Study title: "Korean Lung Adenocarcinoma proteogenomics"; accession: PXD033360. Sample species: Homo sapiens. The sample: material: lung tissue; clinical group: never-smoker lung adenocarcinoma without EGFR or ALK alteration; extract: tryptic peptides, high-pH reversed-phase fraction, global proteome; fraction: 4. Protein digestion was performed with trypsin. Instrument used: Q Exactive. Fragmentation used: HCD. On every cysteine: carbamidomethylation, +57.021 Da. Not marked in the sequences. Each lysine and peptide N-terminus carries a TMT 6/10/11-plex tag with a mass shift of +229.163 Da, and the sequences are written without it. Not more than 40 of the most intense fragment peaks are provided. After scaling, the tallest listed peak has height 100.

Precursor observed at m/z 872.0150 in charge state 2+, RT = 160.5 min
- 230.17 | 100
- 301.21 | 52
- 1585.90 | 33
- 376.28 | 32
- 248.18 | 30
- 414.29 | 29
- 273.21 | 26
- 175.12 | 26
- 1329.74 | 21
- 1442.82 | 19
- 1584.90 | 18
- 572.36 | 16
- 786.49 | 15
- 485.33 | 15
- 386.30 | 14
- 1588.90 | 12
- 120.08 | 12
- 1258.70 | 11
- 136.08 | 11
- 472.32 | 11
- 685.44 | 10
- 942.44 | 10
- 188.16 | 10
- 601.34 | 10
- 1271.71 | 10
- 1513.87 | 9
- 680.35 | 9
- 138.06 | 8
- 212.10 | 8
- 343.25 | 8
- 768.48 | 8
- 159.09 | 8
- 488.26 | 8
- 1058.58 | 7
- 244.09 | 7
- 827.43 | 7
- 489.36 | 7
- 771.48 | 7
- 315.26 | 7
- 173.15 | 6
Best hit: AIASLTLNEEILAR
Probability correct: 99%
Mods: only the fixed ones
Calculated mass: 1742.0141 Da
Mass error: +0.8 ppm
Cleavages seen: 8 of 13
Taxon: Homo sapiens
Neutral mass: 1742.015 Da
Peptide ends: one end was not made by the enzyme
Residues the ladder does not order: L7-E10, I11-A13
Labelled peaks: 175.12 (y1), 230.17 (intact tag), 244.09 (internal NE), 273.21 (a1), 301.21 (b1), 386.30 (a2), 414.29 (b2), 472.32 (y4), 485.33 (b3), 572.36 (b4), 685.44 (b5), 768.48 (b6-H2O), 786.49 (b6), 827.43 (y7-NH3), 1058.58 (y9), 1258.70 (y11), 1271.71 (b10), 1329.74 (y12), 1442.82 (y13)